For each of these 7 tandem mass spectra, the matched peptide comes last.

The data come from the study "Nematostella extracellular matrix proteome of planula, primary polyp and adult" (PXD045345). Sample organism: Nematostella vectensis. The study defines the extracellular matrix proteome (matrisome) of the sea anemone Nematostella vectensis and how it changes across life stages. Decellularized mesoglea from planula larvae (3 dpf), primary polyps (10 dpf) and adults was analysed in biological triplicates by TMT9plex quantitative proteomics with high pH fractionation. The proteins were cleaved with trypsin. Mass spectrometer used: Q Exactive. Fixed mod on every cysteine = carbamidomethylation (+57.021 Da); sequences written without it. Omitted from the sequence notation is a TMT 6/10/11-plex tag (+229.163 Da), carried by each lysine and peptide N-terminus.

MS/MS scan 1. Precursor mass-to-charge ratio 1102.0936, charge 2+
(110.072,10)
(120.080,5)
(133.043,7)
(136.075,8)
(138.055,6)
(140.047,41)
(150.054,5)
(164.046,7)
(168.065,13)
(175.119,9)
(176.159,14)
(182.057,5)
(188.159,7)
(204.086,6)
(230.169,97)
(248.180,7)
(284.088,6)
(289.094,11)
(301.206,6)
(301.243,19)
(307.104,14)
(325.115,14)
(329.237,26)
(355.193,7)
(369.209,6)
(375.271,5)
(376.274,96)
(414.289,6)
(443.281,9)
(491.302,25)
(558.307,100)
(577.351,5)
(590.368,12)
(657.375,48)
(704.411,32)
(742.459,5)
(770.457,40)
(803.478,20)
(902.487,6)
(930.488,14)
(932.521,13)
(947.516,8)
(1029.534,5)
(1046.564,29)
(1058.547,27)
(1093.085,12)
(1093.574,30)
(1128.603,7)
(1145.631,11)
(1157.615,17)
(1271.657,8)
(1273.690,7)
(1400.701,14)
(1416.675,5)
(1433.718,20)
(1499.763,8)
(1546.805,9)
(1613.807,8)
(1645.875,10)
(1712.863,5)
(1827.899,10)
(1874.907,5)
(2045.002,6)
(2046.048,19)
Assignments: 376.274 (y1 +K); 491.302 (y2 +D); 590.368 (y3 +V); 704.411 (y4 +N); 803.478 (y5 +V); 932.521 (y6 +E); 1046.564 (y7 +N); 1145.631 (y8 +V); 1273.690 (y9 +Q); 1433.718 (y10 +C); 1546.805 (y11 +I); 1645.875 (y12 +V); 329.237 (b1 +V); 443.281 (b2 +N); 558.307 (b3 +D); 657.375 (b4 +V); 770.457 (b5 +I); 930.488 (b6 +C); 1058.547 (b7 +Q); 1157.615 (b8 +V); 1271.657 (b9 +N); 1400.701 (b10 +E); 1499.763 (b11 +V); 1613.807 (b12 +N); 1712.863 (b13 +V); 1827.899 (b14 +D); 1029.534 (y7-NH3); 1128.603 (y8-NH3); 301.243 (a1); 742.459 (a5); 1093.085 (p-H2O(2+)); 1093.574 (p-NH3(2+)); 289.094 (internal CQ); 133.043 (immonium C(cam)); 230.169 (tag ion)
Leading candidate: VNDVICQVNEVNVDK [0.99]

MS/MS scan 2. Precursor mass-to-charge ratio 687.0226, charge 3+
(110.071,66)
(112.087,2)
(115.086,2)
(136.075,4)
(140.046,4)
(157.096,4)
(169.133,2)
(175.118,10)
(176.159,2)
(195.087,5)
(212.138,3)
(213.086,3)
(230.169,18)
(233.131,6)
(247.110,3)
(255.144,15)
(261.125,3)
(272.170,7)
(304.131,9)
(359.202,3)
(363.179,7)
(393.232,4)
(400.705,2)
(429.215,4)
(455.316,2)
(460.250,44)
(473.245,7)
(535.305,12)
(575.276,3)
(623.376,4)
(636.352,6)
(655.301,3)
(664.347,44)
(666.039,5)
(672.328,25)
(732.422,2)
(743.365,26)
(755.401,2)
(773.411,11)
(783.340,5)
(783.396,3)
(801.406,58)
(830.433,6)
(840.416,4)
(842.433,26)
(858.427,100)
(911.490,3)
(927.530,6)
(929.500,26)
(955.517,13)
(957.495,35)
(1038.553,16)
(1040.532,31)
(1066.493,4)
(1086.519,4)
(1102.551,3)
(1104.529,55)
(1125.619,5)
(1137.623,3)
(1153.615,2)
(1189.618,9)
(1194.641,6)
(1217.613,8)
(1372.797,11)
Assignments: 175.118 (y1 +R); 272.170 (y2 +P); 359.202 (y3 +S); 460.250 (y4 +T); 575.276 (y5 +D); 672.328 (y6 +P); 743.365 (y7 +A); 842.433 (y8 +V); 955.517 (y9 +I); 1102.551 (y10 +M[Oxidation]); 393.232 (b1 +Y); 535.305 (b3 +AA); 664.347 (b4 +E); 801.406 (b5 +H); 858.427 (b6 +G); 957.495 (b7 +V); 1104.529 (b8 +M[Oxidation]); 1217.613 (b9 +I); 255.144 (y2-NH3); 655.301 (y6-NH3); 363.179 (y7-H2O(2+)); 1038.553 (y10-CH4SO); 1137.623 (y11-CH4SO); 1194.641 (y12-CH4SO); 783.396 (b5-H2O); 840.416 (b6-H2O); 1040.532 (b8-CH4SO); 1086.519 (b8-H2O); 1153.615 (b9-CH4SO); 636.352 (a4); 773.411 (a5); 830.433 (a6); 929.500 (a7); 1189.618 (a9); 157.096 (internal GV); 195.087 (internal HG); 213.086 (internal PD); 233.131 (internal M[Oxidation]I-CO); 247.110 (internal VM[Oxidation]); 261.125 (internal M[Oxidation]I); 304.131 (internal GVM[Oxidation]); 110.071 (immonium H); 112.087 (immonium R-NH3); 136.075 (immonium Y); 230.169 (tag ion)
Leading candidate: YAAEHGVM[Oxidation]IVAPDTSPR [0.99]

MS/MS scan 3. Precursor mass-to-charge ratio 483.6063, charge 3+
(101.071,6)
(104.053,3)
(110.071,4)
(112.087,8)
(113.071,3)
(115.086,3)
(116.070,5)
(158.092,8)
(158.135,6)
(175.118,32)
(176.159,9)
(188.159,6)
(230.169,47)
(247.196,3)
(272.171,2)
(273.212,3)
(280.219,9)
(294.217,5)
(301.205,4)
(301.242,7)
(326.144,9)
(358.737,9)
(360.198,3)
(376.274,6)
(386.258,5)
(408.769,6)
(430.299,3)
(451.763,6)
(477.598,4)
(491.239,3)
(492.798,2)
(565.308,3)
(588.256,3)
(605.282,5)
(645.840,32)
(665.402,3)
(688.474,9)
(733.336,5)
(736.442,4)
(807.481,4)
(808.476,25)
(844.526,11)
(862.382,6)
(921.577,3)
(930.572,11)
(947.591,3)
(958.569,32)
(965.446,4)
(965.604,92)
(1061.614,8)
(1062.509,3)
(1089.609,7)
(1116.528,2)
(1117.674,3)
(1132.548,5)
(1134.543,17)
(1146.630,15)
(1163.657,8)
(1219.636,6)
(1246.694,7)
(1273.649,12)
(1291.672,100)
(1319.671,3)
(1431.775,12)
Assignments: 175.118 (y1 +R); 360.198 (y3 +GQ); 491.239 (y4 +M); 605.282 (y5 +N); 733.336 (y6 +Q); 862.382 (y7 +E); 294.217 (b1(2+) +K); 358.737 (b2(2+) +E); 844.526 (b3 +Q); 958.569 (b4 +N); 1089.609 (b5 +M); 1146.630 (b6 +G); 158.092 (y1-NH3); 588.256 (y5-NH3); 565.308 (b6-NH3(2+)); 688.474 (a2); 930.572 (a4); 1061.614 (a5); 477.598 (p-H2O(3+)); 101.071 (immonium Q); 104.053 (immonium M); 112.087 (immonium R-NH3); 230.169 (tag ion)
Leading candidate: KEQNMGQR [0.99]

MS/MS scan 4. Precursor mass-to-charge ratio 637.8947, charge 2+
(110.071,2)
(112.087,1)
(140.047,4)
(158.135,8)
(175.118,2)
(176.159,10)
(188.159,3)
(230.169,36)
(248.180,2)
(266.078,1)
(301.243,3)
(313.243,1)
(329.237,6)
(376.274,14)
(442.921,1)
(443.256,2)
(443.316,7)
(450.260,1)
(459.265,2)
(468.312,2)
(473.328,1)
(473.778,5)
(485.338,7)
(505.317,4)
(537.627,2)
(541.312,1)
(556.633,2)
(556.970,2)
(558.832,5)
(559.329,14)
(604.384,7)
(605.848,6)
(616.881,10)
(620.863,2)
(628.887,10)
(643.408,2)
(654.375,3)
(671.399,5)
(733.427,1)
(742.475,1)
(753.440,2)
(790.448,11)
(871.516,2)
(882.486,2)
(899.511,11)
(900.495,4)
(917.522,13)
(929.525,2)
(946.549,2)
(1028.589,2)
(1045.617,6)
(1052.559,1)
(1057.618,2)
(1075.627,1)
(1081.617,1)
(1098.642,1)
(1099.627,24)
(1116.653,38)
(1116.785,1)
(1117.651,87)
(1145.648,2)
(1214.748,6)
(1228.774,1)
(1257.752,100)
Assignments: 376.274 (y1 +K); 505.317 (y2 +E); 604.384 (y3 +V); 733.427 (y4 +E); 790.448 (y5 +G); 946.549 (y6 +R); 473.778 (y6(2+)); 329.237 (b1 +V); 485.338 (b2 +R); 671.399 (b4 +GE); 899.511 (b6 +VE); 450.260 (b6(2+)); 929.525 (y6-NH3); 468.312 (b2-NH3); 654.375 (b4-NH3); 753.440 (b5-NH3); 882.486 (b6-NH3); 301.243 (a1); 643.408 (a4); 871.516 (a6); 628.887 (p-H2O(2+)); 112.087 (immonium R-NH3); 230.169 (tag ion)
Leading candidate: VRGEVEK [0.99]

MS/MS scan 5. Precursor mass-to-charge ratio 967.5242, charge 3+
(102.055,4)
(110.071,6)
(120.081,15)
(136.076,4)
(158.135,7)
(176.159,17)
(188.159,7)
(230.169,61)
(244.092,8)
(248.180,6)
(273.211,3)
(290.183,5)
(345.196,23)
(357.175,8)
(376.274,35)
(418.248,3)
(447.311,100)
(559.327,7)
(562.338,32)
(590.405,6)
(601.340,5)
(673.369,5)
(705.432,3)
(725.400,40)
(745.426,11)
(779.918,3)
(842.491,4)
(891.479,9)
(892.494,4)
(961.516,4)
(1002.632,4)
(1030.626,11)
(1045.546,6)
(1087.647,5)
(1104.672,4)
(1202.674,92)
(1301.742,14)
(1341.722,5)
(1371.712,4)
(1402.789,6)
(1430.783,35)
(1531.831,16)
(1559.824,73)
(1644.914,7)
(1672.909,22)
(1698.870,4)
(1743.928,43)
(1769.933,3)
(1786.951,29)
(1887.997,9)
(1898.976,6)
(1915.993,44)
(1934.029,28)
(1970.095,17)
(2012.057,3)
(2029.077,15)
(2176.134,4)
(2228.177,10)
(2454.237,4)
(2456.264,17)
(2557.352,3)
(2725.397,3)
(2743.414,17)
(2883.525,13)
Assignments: 376.274 (y1 +K); 447.311 (y2 +A); 562.338 (y3 +D); 725.400 (y4 +Y); 1341.722 (y9); 1698.870 (y12 +VEE); 2228.177 (y15 +KGD); 345.196 (b1 +D); 559.327 (b3 +TI); 673.369 (b4 +N); 1030.626 (b5 +K); 1087.647 (b6 +G); 1202.674 (b7 +D); 1301.742 (b8 +V); 1430.783 (b9 +E); 1559.824 (b10 +E); 1672.909 (b11 +I); 1786.951 (b12 +N); 1915.993 (b13 +E); 2029.077 (b14 +L); 2176.134 (b15 +F); 2454.237 (b17 +YD); 1769.933 (b12-NH3); 1898.976 (b13-NH3); 2012.057 (b14-NH3); 418.248 (a2); 1002.632 (a5); 1402.789 (a9); 1531.831 (a10); 1644.914 (a11); 1887.997 (a13); 961.516 (p-H2O(3+)); 244.092 (internal NE); 357.175 (internal EIN); 102.055 (immonium E); 120.081 (immonium F); 136.076 (immonium Y); 230.169 (tag ion)
Leading candidate: DTINKGDVEEINELFYDAK [0.99]

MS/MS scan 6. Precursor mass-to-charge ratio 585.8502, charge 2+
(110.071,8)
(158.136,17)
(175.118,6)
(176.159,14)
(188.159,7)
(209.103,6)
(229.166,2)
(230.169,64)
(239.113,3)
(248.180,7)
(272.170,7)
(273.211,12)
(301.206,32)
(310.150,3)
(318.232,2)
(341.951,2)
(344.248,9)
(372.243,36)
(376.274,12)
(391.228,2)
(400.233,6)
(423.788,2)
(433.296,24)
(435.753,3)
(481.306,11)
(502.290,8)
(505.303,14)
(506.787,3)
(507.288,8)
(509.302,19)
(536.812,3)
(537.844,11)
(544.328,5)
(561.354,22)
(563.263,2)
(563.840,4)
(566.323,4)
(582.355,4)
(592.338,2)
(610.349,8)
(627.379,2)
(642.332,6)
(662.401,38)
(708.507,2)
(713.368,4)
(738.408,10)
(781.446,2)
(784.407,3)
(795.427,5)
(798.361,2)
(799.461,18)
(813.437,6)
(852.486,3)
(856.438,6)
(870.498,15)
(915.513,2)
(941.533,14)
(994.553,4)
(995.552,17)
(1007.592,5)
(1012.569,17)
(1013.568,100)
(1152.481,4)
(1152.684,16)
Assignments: 376.274 (y1 +K); 433.296 (y2 +G); 561.354 (y3 +Q); 662.401 (y4 +T); 799.461 (y5 +H); 400.233 (y5(2+)); 870.498 (y6 +A); 435.753 (y6(2+)); 301.206 (b1 +A); 372.243 (b2 +A); 509.302 (b3 +H); 610.349 (b4 +T); 738.408 (b5 +Q); 795.427 (b6 +G); 544.328 (y3-NH3); 781.446 (y5-H2O); 391.228 (y5-H2O(2+)); 852.486 (y6-H2O); 592.338 (b4-H2O); 273.211 (a1); 344.248 (a2); 481.306 (a3); 582.355 (a4); 209.103 (internal AH); 239.113 (internal HT); 310.150 (internal AHT); 110.071 (immonium H); 230.169 (tag ion)
Leading candidate: AAHTQGK [0.90]

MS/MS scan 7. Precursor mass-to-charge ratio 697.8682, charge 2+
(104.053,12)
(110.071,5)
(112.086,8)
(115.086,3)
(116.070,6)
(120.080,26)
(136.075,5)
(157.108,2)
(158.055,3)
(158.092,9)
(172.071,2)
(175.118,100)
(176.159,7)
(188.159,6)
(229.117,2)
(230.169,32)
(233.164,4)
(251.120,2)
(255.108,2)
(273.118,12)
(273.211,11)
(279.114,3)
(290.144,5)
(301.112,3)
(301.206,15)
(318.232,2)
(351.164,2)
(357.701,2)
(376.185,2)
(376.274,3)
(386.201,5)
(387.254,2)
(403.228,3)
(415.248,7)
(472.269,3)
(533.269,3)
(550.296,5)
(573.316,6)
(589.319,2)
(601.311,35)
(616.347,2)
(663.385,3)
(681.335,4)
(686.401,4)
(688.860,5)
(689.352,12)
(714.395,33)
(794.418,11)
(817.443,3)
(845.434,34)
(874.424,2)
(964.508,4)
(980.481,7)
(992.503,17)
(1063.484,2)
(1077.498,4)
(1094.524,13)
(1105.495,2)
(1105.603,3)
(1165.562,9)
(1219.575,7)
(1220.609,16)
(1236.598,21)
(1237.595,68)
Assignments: 175.118 (y1 +R); 290.144 (y2 +D); 403.228 (y3 +L); 550.296 (y4 +F); 681.335 (y5 +M); 794.418 (y6 +I); 980.481 (y8 +GE); 1094.524 (y9 +N); 301.206 (b1 +A); 415.248 (b2 +N); 472.269 (b3 +G); 601.311 (b4 +E); 714.395 (b5 +I); 845.434 (b6 +M); 992.503 (b7 +F); 1220.609 (b9 +LD); 157.108 (y1-H2O); 158.092 (y1-NH3); 273.118 (y2-NH3); 386.201 (y3-NH3); 533.269 (y4-NH3); 1077.498 (y9-NH3); 273.211 (a1); 387.254 (a2); 573.316 (a4); 686.401 (a5); 817.443 (a6); 964.508 (a7); 688.860 (p-H2O(2+)); 689.352 (p-NH3(2+)); 172.071 (internal NG); 229.117 (internal LD); 251.120 (internal MF-CO); 279.114 (internal MF); 301.112 (internal NGE); 376.185 (internal FLD); 104.053 (immonium M); 112.086 (immonium R-NH3); 120.080 (immonium F); 230.169 (tag ion)
Leading candidate: ANGEIMFLDR [0.99]